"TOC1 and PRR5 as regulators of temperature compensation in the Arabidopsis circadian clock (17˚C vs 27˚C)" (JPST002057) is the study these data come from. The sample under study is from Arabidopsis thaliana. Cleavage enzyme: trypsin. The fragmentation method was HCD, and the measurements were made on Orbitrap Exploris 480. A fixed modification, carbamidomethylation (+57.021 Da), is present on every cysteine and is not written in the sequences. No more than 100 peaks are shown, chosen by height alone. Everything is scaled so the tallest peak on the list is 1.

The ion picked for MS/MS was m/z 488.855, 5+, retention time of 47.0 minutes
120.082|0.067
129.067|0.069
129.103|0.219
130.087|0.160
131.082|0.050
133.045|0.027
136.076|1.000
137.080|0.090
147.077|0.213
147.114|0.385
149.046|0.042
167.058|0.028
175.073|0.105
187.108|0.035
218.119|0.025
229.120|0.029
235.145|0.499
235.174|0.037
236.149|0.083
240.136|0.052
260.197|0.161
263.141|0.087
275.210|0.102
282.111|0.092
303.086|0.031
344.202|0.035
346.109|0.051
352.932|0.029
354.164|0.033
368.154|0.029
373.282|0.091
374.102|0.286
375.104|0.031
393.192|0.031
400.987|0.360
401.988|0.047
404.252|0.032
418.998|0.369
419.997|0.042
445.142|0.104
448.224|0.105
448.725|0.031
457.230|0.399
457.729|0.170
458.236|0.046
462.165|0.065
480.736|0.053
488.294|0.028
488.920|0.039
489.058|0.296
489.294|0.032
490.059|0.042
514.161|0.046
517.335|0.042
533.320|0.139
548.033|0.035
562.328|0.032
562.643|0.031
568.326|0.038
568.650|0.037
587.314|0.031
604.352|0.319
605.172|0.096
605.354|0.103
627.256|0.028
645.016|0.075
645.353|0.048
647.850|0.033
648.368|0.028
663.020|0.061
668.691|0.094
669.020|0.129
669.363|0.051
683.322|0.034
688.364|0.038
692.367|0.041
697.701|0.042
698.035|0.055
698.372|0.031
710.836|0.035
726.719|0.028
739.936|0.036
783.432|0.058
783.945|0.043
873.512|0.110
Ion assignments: y1 (147.114), y2 (275.210), y3 (404.252), y4 (517.335), y7 (873.512), y9(2+) (562.328), y11(2+) (647.850), y13(2+) (739.936), y14(2+) (783.432), y15(3+) (568.326), y17(3+) (645.016), y18(3+) (668.691), y19(3+) (697.701), y20(3+) (726.719), b2 (263.141), y1-H2O (129.103), y1-NH3 (130.087), a2 (235.145), immonium Y (136.076), immonium Y isotope (137.080), a2 isotope (236.149), y17(3+) isotope (645.353), y18(3+) isotope (669.020), y19(3+) isotope (698.035), y19(3+) 2nd isotope (698.372)
Candidates, best first:
1. YVSSATEHSAIGNHIDQLIEKK	firm, 99%
Molecular formula: C106H170N30O36
Share of listed intensity explained: 41%
Observed mass: 2439.239 Da
Residues the ladder does not order: Y1-V2, T6-E7, A10-I11, G12-N13, H14-I15, D16-L18